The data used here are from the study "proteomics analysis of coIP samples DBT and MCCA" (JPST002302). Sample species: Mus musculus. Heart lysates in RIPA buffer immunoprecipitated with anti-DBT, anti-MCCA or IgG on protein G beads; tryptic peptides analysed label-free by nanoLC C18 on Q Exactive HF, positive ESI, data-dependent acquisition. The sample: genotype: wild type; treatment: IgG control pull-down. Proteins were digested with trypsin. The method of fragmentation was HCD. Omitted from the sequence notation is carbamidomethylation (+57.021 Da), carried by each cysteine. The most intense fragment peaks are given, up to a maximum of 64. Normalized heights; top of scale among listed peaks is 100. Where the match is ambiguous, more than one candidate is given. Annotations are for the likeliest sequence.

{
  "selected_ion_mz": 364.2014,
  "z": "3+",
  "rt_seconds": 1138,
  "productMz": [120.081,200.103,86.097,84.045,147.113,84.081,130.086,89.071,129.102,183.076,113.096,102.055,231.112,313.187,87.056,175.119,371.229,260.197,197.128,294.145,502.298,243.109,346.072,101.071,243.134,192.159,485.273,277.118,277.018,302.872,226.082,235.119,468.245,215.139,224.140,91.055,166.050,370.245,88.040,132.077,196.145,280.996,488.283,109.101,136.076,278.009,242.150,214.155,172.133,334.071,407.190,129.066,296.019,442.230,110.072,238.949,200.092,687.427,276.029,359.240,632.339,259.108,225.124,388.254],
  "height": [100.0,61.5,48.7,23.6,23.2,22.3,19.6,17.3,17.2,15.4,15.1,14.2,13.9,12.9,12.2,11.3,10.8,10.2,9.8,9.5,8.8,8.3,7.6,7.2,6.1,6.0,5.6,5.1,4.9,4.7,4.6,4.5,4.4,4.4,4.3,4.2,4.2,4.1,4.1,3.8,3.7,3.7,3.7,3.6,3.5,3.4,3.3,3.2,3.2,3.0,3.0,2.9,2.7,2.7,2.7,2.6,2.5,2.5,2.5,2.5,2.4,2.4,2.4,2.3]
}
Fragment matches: [(147.113, "y1 +K"), (260.197, "y2 +I"), (388.254, "y3 +Q"), (502.298, "y4 +N"), (200.103, "b2 +AQ"), (313.187, "b3 +L"), (442.230, "b4 +E"), (129.102, "y1-18"), (130.086, "y1-17"), (370.245, "y3-18"), (371.229, "y3-17"), (485.273, "y4-17"), (632.339, "y5-17"), (183.076, "b2-17"), (214.155, "int QL-28"), (215.139, "int LE-28"), (225.124, "int LE-18"), (242.150, "int QL"), (243.109, "int NQ"), (243.134, "int LE"), (259.108, "int EF-18"), (277.118, "int EF"), (84.045, "E-18 immonium"), (84.081, "K-17 immonium"), (86.097, "L/I immonium"), (87.056, "N immonium"), (101.071, "Q immonium"), (102.055, "E immonium"), (120.081, "F immonium")]
Potential peptides:
1. AQLEFNQIK (prob. 99%)
Molecular formula: C49H79N13O15
Calculated monoisotopic mass: 1089.5819 Da
Error: +0.5 ppm
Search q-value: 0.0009
Order not fixed by the main ion series: A1-Q2